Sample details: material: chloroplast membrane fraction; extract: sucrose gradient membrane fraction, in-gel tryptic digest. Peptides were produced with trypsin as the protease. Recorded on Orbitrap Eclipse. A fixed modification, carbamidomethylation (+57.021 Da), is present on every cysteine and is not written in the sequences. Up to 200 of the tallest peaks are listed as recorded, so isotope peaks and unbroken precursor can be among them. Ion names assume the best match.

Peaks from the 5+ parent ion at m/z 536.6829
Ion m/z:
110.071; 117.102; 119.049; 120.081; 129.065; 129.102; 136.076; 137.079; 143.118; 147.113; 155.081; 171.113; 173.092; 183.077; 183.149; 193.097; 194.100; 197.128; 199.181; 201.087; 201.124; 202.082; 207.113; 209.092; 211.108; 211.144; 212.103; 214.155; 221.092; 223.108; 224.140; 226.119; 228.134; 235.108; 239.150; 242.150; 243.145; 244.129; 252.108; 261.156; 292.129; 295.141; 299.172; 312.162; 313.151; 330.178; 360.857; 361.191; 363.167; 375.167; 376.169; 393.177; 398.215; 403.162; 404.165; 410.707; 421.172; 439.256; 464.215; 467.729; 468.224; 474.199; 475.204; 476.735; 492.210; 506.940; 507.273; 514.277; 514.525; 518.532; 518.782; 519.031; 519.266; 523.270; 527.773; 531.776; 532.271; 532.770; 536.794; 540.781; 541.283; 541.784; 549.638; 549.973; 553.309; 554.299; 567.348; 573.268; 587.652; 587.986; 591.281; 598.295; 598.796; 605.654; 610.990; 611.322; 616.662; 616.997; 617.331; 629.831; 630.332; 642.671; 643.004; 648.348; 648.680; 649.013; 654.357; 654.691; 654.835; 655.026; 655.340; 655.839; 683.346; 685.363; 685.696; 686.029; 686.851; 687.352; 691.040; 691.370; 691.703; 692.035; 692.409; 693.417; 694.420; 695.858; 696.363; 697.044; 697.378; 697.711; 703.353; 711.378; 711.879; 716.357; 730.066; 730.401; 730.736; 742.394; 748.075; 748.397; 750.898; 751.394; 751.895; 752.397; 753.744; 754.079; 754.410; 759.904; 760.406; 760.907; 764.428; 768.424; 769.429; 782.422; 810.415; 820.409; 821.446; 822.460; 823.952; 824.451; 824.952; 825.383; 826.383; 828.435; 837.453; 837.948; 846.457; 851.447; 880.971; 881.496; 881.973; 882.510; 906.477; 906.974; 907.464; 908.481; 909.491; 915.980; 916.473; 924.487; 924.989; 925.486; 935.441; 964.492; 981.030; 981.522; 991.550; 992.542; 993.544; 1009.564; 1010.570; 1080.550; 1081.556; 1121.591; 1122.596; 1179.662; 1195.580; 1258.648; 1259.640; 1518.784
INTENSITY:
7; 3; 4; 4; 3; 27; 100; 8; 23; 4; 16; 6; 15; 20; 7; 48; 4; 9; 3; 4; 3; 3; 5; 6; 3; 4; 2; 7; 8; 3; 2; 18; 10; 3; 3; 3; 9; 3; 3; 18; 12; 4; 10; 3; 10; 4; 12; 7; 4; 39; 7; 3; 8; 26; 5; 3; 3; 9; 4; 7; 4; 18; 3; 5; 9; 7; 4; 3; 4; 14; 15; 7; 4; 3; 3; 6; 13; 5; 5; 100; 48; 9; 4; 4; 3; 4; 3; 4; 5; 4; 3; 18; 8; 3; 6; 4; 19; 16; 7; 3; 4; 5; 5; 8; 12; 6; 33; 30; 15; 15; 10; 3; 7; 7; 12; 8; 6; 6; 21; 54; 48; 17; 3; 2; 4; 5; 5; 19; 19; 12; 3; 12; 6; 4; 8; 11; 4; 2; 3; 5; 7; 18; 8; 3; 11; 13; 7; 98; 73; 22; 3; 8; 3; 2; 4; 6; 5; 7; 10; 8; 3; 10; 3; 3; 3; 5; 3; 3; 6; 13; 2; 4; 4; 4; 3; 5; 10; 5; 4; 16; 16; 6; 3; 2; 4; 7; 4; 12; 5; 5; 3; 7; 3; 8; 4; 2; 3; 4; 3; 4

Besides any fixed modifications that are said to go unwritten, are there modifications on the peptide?
Negative.

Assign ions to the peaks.
y1 +K (147.113), y2 +N (261.156), y3 +H (398.215), y7 (825.383), y9 +VR (1080.550), y9++ (540.781), y9+++ (360.857), y10 +D (1195.580), y10++ (598.295), y11++ +L (654.835), y12++ +L (711.378), y13++ +P (759.904), y13+++ (506.940), y14++ +K (823.952), y14+++ (549.638), y15++ +N (880.971), y15+++ (587.652), y16++ +S (924.487), y16+++ (616.662), y17++ +L (981.030), y17+++ (654.357), y18+++ +Q (697.044), y19+++ +V (730.066), y20+++ +A (753.744), b2 +EA (201.087), b4 +GY (421.172), b5 +A (492.210), b6 +V (591.281), b12 (1258.648), b12++ (629.831), y1-H2O (129.102), y2-H2O (243.145), y2-NH3 (244.129), y9-H2O++ (531.776), y9-NH3++ (532.271), y13-H2O++ (750.898), y13-NH3++ (751.394), y16-NH3++ (915.980), y20-NH3++ (1121.591), b2-H2O (183.077), b4-H2O (403.162), b5-H2O (474.199), b6-H2O (573.268), a2 (173.092), a4 (393.177), a5 (464.215), internal AG (129.065), internal AV-CO (143.118), internal AV (171.113), internal PL-CO (183.149), internal GY-CO (193.097), internal LS (201.124), internal SN (202.082), internal YA-CO (207.113), internal PL (211.144), internal QL-CO (214.155), internal GY (221.092), internal VQ (228.134), internal YA (235.108), internal QL (242.150), internal HN (252.108), internal AGY (292.129), internal AVQ (299.172), internal SNK (330.178), internal AGYA (363.167), internal PLLD (439.256), internal PLLDVR (694.420), immonium H (110.071), immonium Y (136.076), immonium Y isotope (137.079), internal GY-CO isotope (194.100), y9+++ isotope (361.191), b4-H2O isotope (404.165), b5-H2O isotope (475.204), y13+++ isotope (507.273), y9-NH3++ isotope (532.770), y9++ isotope (541.283), y9++ 2nd isotope (541.784), y14+++ isotope (549.973), y15+++ isotope (587.986), y10++ isotope (598.796), y16+++ isotope (616.997), y16+++ 2nd isotope (617.331), b12++ isotope (630.332), y17+++ isotope (654.691), y17+++ 2nd isotope (655.026), y11++ isotope (655.340), y11++ 2nd isotope (655.839), y18+++ isotope (697.378), y18+++ 2nd isotope (697.711), y12++ isotope (711.879), y19+++ isotope (730.401), y19+++ 2nd isotope (730.736), y13-NH3++ isotope (751.895), y13-NH3++ 2nd isotope (752.397), y20+++ isotope (754.079), y20+++ 2nd isotope (754.410), y13++ isotope (760.406), y13++ 2nd isotope (760.907), y14++ isotope (824.451), y14++ 2nd isotope (824.952), y7 isotope (826.383), y16++ isotope (924.989), y16++ 2nd isotope (925.486), y9 isotope (1081.556)

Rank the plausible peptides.
#1 EAGYAVQLSNKPLLDVRPSNEHNK (99%)

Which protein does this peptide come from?
Rhodanese-like domain-containing protein 11 (KIW84_053472, A0A9D4WSS5, Pisum sativum), residues 93 to 116.

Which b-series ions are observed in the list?
b2, b4, b5, b6 and b12.

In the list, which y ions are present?
y1, y2, y3, y7, y9, y10, y11, y12, y13, y14, y15, y16, y17, y18, y19 and y20.